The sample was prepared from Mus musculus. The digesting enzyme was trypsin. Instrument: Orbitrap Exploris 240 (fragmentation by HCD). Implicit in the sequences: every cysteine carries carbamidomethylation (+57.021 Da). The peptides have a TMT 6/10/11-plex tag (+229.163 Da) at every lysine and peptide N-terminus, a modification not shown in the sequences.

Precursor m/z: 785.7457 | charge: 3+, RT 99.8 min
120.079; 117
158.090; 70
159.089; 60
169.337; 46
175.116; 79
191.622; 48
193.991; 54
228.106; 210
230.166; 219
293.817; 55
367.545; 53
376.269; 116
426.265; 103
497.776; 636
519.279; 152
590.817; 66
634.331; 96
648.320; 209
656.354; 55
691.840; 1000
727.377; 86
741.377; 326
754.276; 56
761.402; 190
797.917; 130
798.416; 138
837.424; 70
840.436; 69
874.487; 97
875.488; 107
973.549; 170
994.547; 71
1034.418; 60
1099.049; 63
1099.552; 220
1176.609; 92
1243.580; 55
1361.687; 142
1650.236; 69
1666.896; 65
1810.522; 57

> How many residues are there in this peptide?
Residues: 16.

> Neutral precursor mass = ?
2354.215 Da. Working: subtract the proton mass 1.00728 from the m/z, then multiply by 3.

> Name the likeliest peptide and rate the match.
1. EKYDWSDVILEVTSGR | high, 99%

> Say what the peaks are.
  691.840 b7++
  497.776 b4++
  741.377 b8++
  230.166 intact tag
  648.320 y6
  761.402 y7
  973.549 y9
  519.279 y5
  1361.687 y12
  798.416 b9++ 13C
  797.917 b9++
  875.488 y8 13C
  874.487 y8
  634.331 b6++
  175.116 y1
  994.547 b4
  158.090 y1-NH3
  590.817 b5++
  159.089 Imm-W

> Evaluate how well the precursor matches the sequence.
With a calculated m/z of 785.7581, the error comes to -15.7 ppm.

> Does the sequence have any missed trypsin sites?
1; cleavage was missed after K2.

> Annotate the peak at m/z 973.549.
The peak at m/z 973.549 is y9: the last 9 residues (VILEVTSGR), charge 1+.

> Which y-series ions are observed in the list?
y1, y5, y6, y7, y8, y9 and y12.